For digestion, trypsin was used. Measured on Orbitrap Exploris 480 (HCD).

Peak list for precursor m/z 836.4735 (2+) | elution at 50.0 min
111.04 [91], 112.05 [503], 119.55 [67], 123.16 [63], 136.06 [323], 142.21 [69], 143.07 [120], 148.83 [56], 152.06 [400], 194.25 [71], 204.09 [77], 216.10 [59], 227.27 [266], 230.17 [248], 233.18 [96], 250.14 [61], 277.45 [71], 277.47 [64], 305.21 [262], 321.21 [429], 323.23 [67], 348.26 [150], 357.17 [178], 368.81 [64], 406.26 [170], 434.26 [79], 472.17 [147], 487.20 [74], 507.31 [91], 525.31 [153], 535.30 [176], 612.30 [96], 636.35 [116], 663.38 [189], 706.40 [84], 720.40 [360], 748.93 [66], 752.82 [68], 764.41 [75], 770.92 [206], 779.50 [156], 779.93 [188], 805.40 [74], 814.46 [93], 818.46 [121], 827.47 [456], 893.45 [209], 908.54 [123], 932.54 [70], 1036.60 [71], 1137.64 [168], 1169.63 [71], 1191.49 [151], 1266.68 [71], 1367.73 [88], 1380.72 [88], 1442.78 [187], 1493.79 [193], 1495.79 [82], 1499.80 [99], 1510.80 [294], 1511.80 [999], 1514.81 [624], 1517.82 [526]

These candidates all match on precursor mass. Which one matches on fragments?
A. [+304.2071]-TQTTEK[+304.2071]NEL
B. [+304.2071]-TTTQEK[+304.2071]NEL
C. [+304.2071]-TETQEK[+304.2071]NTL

C, namely [+304.2071]-TETQEK[+304.2071]NTL.

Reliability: almost certain
What each peak is: 779.50 is y(4) | 908.54 is y(5) +E | 1036.60 is y(6) +Q | 1137.64 is y(7) +T | 1266.68 is y(8) +E | 406.26 is b(1) +[+304.2071]-T | 535.30 is b(2) +E | 636.35 is b(3) +T | 764.41 is b(4) +Q | 893.45 is b(5) +E | 663.38 is b(6)++ +K[+304.2071] | 720.40 is b(7)++ +N | 770.92 is b(8)++ +T | 507.31 is a(2) | 827.47 is prec-H2O++ | 305.21 is intact tag